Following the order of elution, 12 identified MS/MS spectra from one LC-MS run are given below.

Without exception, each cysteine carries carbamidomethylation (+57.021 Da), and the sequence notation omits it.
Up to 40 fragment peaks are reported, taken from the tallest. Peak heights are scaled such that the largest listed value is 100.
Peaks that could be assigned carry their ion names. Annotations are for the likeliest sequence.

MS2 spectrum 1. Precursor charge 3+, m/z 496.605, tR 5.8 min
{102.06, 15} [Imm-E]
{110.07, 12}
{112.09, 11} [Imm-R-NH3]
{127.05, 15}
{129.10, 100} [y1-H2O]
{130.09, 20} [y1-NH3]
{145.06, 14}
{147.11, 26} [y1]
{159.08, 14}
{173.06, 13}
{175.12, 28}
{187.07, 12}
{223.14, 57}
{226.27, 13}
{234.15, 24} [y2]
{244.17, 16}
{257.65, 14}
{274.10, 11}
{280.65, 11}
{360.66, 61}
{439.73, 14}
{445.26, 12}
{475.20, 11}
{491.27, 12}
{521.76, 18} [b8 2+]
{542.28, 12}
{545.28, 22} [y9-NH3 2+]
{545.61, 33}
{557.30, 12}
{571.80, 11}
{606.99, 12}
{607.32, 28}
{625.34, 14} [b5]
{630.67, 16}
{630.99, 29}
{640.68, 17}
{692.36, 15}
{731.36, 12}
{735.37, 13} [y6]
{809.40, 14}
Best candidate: KRPNEKECVLSK
Match probability: 0.90
Share of listed intensity explained: 32% | Residues whose order the peaks leave open: K1-E5, E7-C8, V9-L10

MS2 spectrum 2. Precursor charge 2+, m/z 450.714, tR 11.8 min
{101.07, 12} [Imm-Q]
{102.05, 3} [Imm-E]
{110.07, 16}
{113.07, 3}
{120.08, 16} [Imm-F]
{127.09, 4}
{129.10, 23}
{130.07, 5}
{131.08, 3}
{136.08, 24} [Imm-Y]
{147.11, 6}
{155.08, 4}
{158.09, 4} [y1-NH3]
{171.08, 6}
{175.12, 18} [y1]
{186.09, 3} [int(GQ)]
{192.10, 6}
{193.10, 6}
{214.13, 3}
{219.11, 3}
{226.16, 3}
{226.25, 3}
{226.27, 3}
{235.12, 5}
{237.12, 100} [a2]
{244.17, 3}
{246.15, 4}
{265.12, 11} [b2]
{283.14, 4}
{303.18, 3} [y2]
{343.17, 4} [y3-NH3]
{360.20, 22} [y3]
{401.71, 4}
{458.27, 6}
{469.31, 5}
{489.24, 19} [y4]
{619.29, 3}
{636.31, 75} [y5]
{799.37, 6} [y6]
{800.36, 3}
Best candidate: TYFEGQR
Match probability: 0.99
Share of listed intensity explained: 71% | Residues whose order the peaks leave open: none

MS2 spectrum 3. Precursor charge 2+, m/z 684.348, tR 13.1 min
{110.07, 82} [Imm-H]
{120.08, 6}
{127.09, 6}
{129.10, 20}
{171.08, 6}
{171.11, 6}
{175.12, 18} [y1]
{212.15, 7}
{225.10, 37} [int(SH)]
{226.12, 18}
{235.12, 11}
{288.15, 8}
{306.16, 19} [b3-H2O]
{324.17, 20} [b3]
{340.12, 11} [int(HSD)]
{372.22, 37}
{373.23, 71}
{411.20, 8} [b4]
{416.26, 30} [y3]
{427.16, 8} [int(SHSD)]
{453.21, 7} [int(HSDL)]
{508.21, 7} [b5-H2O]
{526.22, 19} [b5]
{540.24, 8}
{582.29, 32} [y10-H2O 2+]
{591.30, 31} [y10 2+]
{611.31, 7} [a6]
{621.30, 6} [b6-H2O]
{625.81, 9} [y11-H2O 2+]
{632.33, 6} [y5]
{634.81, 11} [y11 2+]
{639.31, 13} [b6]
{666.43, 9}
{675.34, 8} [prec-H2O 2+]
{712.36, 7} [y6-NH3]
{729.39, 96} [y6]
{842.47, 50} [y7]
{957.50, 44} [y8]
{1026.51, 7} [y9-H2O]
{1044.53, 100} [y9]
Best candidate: VSHSDLPTDIQR
Match probability: 0.99
Share of listed intensity explained: 76% | Residues whose order the peaks leave open: T8-D9, I10-Q11

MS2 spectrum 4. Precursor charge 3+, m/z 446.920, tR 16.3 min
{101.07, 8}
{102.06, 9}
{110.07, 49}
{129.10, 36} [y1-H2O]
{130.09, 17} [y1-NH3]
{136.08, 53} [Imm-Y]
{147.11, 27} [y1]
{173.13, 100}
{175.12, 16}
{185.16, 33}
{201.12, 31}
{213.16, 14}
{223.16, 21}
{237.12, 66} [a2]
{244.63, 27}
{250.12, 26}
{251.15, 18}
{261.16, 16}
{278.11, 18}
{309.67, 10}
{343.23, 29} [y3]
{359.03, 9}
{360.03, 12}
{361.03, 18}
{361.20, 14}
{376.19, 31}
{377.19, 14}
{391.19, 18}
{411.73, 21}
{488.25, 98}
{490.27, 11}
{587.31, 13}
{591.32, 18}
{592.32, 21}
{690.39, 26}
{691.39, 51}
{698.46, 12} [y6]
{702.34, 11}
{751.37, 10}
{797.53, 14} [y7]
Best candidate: TYNYVNKLPVK
Match probability: 0.90
Share of listed intensity explained: 24% | Residues whose order the peaks leave open: T1-Y4, N6-L8, P9-V10
Probable second peptide in the scan: HIQKEDVPSER, charge 3, m/z 446.56; its peaks: y1 175.12, b2 251.15, y3 391.19, y4 488.25, y5 587.31, y6 702.34, b6 751.37

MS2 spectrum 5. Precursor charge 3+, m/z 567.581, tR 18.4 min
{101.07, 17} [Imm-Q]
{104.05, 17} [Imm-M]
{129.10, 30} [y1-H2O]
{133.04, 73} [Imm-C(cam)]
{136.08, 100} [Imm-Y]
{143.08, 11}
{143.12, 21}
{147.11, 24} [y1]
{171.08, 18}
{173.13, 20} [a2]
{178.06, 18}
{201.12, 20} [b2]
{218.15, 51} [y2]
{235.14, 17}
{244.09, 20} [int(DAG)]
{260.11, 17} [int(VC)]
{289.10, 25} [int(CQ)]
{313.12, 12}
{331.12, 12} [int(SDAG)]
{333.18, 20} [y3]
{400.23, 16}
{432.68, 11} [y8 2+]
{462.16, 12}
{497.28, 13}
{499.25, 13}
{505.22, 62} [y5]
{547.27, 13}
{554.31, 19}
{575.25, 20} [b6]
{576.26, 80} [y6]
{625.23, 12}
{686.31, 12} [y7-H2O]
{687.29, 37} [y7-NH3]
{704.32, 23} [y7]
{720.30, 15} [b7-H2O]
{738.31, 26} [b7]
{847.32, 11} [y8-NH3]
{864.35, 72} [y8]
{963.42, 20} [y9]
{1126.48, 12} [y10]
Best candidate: LSDAGMYVCQAGDDAK
Match probability: 0.99
Share of listed intensity explained: 81% | Residues whose order the peaks leave open: L1-S2, D3-M6, G12-D13

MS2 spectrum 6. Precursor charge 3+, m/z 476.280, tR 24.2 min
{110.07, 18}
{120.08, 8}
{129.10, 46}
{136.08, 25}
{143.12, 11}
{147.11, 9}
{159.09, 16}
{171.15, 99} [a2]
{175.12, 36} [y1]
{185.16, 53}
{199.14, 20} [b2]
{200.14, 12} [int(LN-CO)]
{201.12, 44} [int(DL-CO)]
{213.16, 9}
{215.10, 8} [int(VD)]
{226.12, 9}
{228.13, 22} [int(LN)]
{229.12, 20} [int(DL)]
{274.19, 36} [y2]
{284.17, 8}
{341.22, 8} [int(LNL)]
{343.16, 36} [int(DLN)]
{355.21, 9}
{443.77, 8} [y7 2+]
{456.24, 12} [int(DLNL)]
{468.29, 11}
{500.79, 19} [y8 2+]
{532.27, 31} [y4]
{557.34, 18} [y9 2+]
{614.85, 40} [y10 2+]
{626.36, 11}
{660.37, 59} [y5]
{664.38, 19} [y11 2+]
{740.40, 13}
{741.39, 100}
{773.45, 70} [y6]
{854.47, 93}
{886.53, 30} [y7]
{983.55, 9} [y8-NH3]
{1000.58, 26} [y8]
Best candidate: VVDLNLLKEEVR
Match probability: 0.99
Share of listed intensity explained: 60% | Residues whose order the peaks leave open: none

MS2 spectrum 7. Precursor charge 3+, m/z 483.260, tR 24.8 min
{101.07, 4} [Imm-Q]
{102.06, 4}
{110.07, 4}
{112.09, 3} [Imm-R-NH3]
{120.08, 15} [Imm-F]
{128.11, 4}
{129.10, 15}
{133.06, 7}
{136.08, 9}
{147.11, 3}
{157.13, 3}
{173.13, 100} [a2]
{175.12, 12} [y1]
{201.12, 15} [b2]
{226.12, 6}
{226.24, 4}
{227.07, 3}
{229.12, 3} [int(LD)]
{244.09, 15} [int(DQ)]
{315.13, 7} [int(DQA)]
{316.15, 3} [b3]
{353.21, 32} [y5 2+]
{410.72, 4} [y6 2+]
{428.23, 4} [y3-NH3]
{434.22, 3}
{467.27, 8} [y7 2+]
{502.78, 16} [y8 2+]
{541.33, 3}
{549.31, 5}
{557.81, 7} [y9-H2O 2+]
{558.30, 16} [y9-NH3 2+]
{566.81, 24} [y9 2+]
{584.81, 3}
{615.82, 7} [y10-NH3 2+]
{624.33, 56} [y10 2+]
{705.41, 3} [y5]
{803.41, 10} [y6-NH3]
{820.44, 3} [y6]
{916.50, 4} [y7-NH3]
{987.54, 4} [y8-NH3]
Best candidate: SLDQAIDFINRR
Match probability: 0.99
Share of listed intensity explained: 83% | Residues whose order the peaks leave open: S1-L2, F8-R11

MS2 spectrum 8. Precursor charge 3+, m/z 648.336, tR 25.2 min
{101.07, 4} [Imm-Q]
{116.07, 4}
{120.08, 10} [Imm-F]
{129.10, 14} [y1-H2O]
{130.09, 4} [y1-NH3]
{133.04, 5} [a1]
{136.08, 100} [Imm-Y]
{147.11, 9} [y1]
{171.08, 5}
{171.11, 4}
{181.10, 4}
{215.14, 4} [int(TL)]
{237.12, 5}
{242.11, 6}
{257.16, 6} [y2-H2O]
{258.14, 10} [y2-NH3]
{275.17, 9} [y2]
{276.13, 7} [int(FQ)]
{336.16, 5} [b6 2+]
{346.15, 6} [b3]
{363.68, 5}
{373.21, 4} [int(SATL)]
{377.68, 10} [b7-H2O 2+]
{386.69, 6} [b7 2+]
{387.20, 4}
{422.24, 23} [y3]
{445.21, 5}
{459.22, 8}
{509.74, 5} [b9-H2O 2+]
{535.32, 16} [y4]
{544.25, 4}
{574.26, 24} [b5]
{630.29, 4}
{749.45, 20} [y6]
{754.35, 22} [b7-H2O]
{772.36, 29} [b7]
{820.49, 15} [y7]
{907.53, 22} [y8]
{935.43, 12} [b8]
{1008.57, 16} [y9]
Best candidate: CGKLDPTYTSATLLFQK
Match probability: 0.99
Share of listed intensity explained: 87% | Residues whose order the peaks leave open: C1-K3, L4-D5, T12-L13

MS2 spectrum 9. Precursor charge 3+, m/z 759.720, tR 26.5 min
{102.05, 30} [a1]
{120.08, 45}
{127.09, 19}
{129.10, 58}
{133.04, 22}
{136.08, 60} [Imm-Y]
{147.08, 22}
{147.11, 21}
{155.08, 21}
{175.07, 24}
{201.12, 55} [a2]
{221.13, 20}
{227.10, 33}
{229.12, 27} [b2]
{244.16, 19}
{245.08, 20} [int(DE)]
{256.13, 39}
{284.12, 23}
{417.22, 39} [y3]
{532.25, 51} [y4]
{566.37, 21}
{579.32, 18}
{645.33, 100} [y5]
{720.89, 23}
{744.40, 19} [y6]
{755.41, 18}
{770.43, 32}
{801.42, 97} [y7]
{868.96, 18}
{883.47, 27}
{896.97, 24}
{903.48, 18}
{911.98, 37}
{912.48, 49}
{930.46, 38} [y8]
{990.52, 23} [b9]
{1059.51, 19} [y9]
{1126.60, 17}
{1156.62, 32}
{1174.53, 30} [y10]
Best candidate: EVSNKIVGYLDEEGVLDQNR
Match probability: 0.99
Share of listed intensity explained: 46% | Residues whose order the peaks leave open: E1-V2, S3-Y9, Q18-R20

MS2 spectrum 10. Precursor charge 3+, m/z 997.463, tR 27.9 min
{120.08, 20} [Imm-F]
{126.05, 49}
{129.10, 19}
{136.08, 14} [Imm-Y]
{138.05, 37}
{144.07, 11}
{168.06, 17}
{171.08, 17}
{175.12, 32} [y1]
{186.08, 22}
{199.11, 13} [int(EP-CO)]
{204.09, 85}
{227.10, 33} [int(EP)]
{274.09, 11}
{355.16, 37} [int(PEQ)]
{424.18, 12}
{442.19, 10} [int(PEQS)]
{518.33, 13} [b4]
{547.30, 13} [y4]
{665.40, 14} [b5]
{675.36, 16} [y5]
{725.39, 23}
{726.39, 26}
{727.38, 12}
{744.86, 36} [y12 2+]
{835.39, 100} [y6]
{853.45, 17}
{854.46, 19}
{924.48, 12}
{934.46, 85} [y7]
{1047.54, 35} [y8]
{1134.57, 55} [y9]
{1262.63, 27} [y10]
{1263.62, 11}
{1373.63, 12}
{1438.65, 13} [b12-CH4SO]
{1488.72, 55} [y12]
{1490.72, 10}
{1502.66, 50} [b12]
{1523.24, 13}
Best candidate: KYLLFCM(ox)ENSAEPEQSLVCQCLVR
Match probability: 0.99
Share of listed intensity explained: 61% | Residues whose order the peaks leave open: K1-L4, C6-E12, P13-E14, C21-V23

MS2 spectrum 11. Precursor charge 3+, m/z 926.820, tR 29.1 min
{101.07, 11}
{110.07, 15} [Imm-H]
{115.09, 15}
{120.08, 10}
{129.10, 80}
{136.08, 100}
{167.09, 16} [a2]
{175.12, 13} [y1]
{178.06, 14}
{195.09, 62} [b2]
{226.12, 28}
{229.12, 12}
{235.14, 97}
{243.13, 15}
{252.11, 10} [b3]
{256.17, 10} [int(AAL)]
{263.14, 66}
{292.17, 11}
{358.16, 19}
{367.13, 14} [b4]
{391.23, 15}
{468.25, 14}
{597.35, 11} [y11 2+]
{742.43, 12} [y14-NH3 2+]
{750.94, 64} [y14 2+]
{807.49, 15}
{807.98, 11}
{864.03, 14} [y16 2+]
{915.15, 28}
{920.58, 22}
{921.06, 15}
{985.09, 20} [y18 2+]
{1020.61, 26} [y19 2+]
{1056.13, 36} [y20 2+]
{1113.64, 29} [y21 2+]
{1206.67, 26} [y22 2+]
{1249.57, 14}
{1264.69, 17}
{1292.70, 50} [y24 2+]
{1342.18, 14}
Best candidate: GHGDWDAAELLLPPLPPRENAALVAR
Match probability: 0.90
Share of listed intensity explained: 40% | Residues whose order the peaks leave open: G1-H2, E9-L10, P13-L15, P16-A25

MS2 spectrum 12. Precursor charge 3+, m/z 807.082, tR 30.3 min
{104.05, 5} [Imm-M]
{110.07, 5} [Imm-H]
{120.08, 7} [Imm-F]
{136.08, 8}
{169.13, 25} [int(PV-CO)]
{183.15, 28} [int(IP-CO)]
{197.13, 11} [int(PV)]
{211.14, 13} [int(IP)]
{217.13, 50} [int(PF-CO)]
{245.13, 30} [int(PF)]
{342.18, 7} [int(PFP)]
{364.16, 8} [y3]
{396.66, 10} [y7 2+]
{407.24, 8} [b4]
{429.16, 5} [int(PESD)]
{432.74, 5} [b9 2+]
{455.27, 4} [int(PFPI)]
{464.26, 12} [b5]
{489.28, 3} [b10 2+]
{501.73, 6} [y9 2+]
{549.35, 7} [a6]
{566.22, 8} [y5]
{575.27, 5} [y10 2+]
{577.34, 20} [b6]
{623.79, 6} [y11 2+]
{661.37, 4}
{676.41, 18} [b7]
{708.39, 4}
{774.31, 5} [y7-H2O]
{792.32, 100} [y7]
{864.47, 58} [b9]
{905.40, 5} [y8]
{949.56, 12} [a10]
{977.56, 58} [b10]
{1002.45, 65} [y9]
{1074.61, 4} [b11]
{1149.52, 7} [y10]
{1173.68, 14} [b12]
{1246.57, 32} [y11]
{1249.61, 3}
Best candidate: AVVHGIVMGIPVPFPIPESDGCK
Match probability: 0.90
Share of listed intensity explained: 97% | Residues whose order the peaks leave open: A1-H4, M8-G9, P17-E18, S19-D20, G21-K23

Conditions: enzyme=trypsin. Which instrument? Orbitrap Exploris 480.